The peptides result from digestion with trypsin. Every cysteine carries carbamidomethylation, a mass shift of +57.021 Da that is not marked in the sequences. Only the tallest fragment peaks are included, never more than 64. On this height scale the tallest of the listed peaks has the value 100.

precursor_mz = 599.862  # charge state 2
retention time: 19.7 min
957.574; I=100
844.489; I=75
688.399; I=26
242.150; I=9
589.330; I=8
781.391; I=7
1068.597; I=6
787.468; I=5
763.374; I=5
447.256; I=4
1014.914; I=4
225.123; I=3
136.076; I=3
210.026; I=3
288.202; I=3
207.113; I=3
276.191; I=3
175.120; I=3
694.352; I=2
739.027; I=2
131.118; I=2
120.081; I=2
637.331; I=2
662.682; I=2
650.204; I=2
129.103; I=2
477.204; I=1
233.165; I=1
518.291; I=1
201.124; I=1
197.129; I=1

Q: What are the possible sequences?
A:
* LQIGVVATELR [high]

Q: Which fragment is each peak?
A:
  175.120 y1
  225.123 b2-NH3
  242.150 b2
  288.202 y2
  518.291 y4
  589.330 y5
  688.399 y6
  787.468 y7
  844.489 y8
  957.574 y9
  1068.597 y10-NH3

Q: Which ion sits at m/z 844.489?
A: The peak at m/z 844.489 belongs to y8, i.e. the last 8 residues (GVVATELR), charge 1+.

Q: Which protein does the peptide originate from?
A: Myosin heavy chain, putative (BN1205_040020, B9QL03, Toxoplasma gondii), residues 534 to 544.

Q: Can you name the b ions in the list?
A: b2.

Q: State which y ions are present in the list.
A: y1, y2, y4, y5, y6, y7, y8 and y9.